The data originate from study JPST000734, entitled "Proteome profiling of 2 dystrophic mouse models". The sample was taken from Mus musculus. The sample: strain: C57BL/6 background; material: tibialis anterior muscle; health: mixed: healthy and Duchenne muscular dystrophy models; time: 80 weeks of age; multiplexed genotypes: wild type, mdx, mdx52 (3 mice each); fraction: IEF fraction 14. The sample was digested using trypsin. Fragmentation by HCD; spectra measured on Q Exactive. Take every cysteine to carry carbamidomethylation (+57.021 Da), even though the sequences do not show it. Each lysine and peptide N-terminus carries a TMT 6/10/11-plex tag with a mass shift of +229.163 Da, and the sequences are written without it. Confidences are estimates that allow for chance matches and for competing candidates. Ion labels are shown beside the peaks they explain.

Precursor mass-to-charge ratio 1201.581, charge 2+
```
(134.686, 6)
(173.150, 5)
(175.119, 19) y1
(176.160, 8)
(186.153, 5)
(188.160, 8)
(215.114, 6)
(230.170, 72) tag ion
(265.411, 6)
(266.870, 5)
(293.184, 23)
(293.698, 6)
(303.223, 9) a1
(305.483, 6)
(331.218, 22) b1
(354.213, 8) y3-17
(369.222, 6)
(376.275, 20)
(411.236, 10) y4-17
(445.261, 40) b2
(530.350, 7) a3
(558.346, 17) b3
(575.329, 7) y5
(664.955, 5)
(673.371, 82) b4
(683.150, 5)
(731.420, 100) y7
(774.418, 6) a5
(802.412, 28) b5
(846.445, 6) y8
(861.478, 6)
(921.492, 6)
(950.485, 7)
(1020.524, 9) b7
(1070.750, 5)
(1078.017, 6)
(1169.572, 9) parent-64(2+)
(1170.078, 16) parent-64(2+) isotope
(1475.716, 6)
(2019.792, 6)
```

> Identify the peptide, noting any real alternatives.
TNLDEFAM[Oxidation]GSGSTDGVFGPVR
Est. probability: 0.99
Not ruled out: none in contention

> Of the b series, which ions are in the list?
b1, b2, b3, b4, b5 and b7.

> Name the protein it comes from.
Glutamyl-tRNA(Gln) amidotransferase subunit A, mitochondrial (Qrsl1, Q9CZN8), residues 119 to 139.

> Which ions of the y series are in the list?
y1, y5, y7 and y8.